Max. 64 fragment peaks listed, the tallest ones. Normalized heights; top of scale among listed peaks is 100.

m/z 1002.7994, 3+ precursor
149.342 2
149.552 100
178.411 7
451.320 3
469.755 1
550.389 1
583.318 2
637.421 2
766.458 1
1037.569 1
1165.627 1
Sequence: (tmtpro)-PHQVDGVQFM(ox)WDC(cam)C(cam)C(cam)ESVK(tmtpro)
Match probability: 0.80
Competing matches: (tmtpro)-PHQVDGVQFMW(ox)DC(cam)C(cam)C(cam)ESVK(tmtpro) 0.10
The fragments leave the site open.
Source protein: Transcriptional regulator ATRX (ATRX, P46100)
Location: 1562-1580
Organism: Homo sapiens
Neutral mass: 3005.376 Da
Peak assignments for the leading candidate:
451.320,y1
469.755,b6(2+)
550.389,y2
583.318,b8(2+)
637.421,y3
766.458,b4
1037.569,b7
1165.627,b8

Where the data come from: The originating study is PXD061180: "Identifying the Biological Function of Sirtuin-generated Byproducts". Source organism: Homo sapiens. Conditions of this sample: strain: HCT116; material: cell lysate; extract: soluble fraction after 48-58 °C heat gradient; multiplexed treatments: water control, O-acetyl-ADP-ribose, ADP-ribose, nicotinamide, NAD, AMP (1 mM each). Cleaved with trypsin. Instrument = Orbitrap Fusion Lumos; fragmentation = HCD.